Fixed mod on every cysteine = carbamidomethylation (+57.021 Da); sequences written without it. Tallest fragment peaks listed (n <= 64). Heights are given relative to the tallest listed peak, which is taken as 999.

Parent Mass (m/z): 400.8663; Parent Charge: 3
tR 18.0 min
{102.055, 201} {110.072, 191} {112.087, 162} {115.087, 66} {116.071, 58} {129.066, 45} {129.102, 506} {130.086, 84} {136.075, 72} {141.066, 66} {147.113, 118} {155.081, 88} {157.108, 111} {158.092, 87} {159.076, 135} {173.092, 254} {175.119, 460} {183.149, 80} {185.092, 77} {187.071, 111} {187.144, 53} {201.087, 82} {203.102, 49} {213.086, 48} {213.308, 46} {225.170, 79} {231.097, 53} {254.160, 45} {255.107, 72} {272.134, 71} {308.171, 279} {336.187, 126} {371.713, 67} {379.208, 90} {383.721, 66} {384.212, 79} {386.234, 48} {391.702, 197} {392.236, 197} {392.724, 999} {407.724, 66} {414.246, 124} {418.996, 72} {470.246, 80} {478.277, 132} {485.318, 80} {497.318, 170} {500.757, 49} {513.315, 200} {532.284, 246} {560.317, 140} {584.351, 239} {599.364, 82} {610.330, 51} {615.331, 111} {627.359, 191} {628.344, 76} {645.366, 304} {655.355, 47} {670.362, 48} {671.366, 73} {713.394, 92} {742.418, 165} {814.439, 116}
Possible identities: {"AEGETESPRPK": 0.90}
Modifications: none
Molecular formula: C49H81N15O20
Intensity explained: 25%
Cleavages seen: 6 of 10
Observed mass: 1199.577 Da
Residues whose order the peaks leave open: A1-E2, G3-E4, P8-P10
Peak assignments: y1+ 147.11, y4+ 497.32, y5+ 584.35, y6+ 713.39, y7+ 814.44, y7++ 407.72, y9++ 500.76, b2+ 201.09, y1-H2O+ 129.10, y1-NH3+ 130.09, a2+ 173.09, immonium E 102.06, immonium R-NH3 112.09
Probable second peptide in the scan: RISGVNR (2+), giving y1+ 175.12, b4+ 414.25, b5+ 513.32, y5+ 532.28, b6+ 627.36, y6+ 645.37

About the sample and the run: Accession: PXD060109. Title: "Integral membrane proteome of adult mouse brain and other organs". Species: Mus musculus. Experimental condition: genotype: wild type; material: skeletal muscle; extract: integral membrane fraction (carbonate-extracted); time: adult. For digestion, trypsin was used.